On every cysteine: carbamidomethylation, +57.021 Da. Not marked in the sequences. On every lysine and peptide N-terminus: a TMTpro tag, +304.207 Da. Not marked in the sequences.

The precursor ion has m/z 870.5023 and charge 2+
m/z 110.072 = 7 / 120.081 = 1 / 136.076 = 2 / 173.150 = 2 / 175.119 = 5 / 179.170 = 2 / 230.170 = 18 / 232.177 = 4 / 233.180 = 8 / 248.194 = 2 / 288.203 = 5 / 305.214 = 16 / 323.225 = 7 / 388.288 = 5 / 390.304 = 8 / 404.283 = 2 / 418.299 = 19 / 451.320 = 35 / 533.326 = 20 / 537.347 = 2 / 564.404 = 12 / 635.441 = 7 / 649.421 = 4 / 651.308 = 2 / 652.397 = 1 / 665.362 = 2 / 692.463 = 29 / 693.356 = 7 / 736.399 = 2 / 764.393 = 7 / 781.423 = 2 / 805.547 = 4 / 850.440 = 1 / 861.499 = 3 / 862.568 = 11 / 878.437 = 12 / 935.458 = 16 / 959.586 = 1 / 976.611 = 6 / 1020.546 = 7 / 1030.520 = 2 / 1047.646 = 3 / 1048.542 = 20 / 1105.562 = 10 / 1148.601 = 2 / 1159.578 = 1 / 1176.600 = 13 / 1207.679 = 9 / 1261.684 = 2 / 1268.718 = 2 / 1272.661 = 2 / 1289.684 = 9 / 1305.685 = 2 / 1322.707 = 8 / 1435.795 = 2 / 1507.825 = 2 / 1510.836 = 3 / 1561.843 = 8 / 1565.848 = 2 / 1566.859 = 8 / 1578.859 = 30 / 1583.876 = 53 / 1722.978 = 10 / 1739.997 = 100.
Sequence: IDCANGIGALK
Estimated probability: 0.99
Modified residues: only the fixed ones; Calculated monoisotopic mass: 1738.9897 Da; Precursor mass error: +0.2 ppm; Backbone bonds with an ion: 10 of 10; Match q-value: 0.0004; Source protein: Phosphoacetylglucosamine mutase (PGM3, A0A9F5IP05); Position in protein: 210-220
Ion assignments: 305.214 [cleaved tag], 390.304 [a1], 418.299 [b1], 451.320 [y1], 533.326 [b2], 564.404 [y2], 635.441 [y3], 665.362 [a3], 692.463 [y4], 693.356 [b3], 736.399 [a4], 764.393 [b4], 805.547 [y5], 850.440 [a5], 861.499 [prec-H2O^2], 862.568 [y6], 878.437 [b5], 935.458 [b6], 959.586 [y7-NH3], 976.611 [y7], 1020.546 [a7], 1047.646 [y8], 1048.542 [b7], 1105.562 [b8], 1148.601 [a9], 1159.578 [b9-NH3], 1176.600 [b9], 1207.679 [y9], 1261.684 [a10], 1272.661 [b10-NH3], 1289.684 [b10], 1305.685 [y10-NH3], 1322.707 [y10], 1739.997 [prec]

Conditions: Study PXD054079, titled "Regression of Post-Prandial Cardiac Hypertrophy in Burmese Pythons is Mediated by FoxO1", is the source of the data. Species sampled: Python bivittatus. Experimental condition: material: heart ventricle tissue; mixed: pooled feeding timepoints (TMT multiplex). Enzyme: trypsin. The measurements were made on Q Exactive HF-X. Where isotope peaks gave a fragment's charge, it was converted to its singly charged m/z.